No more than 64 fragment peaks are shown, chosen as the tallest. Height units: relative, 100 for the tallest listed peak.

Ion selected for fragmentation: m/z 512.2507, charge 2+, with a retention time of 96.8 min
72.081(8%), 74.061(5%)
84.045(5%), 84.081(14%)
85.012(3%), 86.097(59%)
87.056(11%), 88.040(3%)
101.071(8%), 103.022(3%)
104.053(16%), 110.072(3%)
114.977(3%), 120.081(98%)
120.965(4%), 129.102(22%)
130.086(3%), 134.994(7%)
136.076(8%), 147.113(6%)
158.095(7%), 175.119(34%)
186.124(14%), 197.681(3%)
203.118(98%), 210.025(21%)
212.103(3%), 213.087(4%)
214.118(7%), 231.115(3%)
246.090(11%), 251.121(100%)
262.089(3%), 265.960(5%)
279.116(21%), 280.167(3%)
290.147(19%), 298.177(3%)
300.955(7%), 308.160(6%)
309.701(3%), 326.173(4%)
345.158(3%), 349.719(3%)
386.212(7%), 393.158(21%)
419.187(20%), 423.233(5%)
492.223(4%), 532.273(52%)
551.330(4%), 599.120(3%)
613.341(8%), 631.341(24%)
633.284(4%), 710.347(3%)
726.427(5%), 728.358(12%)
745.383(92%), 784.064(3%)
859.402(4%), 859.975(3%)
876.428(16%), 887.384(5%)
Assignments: y1 (175.119) | y2 (290.147) | y3 (419.187) | y4 (532.273) | y5 (631.341) | y6 (745.383) | y7 (876.428) | b2 (279.116) | b3 (393.158) | b4 (492.223) | y6-NH3 (728.358) | y7-NH3 (859.402) | a2 (251.121) | int. NV-CO (186.124) | int. NV (214.118) | int. MN (246.090) | int. MNV (345.158) | immonium V (72.081) | immonium E-H2O (84.045) | immonium L/I (86.097) | immonium N (87.056) | immonium D (88.040) | immonium M (104.053) | immonium F (120.081)
Best hit: FMNVLEDR
ID confidence: 99%
Alternatives: none found
Chemical formula: C44H70N12O14S
Error: +1.3 ppm
Backbone bonds with an ion: 7 of 7
Neutral mass: 1022.487 Da

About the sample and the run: Taxonomy: Staphylococcus aureus. Proteins were cut into peptides with trypsin.